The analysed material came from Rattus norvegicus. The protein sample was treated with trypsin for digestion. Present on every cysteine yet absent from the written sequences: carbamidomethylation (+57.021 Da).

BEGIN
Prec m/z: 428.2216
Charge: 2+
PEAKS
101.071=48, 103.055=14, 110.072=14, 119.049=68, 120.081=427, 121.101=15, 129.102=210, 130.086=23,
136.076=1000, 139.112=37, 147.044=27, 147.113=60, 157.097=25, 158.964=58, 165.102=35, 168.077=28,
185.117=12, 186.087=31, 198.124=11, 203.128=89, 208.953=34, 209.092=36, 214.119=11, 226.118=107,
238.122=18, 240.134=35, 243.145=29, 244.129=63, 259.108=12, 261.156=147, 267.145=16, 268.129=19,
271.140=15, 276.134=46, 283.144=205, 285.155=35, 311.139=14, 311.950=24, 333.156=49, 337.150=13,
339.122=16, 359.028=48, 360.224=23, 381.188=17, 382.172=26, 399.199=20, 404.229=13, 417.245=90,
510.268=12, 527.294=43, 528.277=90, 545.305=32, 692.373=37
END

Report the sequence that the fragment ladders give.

With m/z 428.2216 and charge 2+, the precursor has a neutral mass of 854.429 Da.

Reading from the C-terminal end, the y series starts at water plus a proton (19.018):
y1 147.113: +128.095 = K
y2 261.156: +114.043 = N
y3 360.224: +99.068 = V
y4 417.245: +57.021 = G
y5 545.305: +128.060 = Q
y6 692.373: +147.068 = F
What is left from the last y ion to MH+: 163.06 = Y

Result: YFQGVNK, 854.429 Da (calculated).

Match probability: 99%
Labelled peaks:
- imm. Q, 101.071
- imm. F, 120.081
- y(1)-H2O, 129.102
- y(1)-NH3, 130.086
- imm. Y, 136.076
- y(1), 147.113
- int(GV), 157.097
- int(QG), 186.087
- int(VN), 214.119
- y(2)-H2O, 243.145
- y(2)-NH3, 244.129
- y(2), 261.156
- int(GVN), 271.140
- int(FQ), 276.134
- a(2), 283.144
- int(QGV), 285.155
- b(2), 311.139
- int(FQG), 333.156
- y(3), 360.224
- int(QGVN), 399.199
- y(4), 417.245
- y(5)-NH3, 528.277
- y(5), 545.305
- y(6), 692.373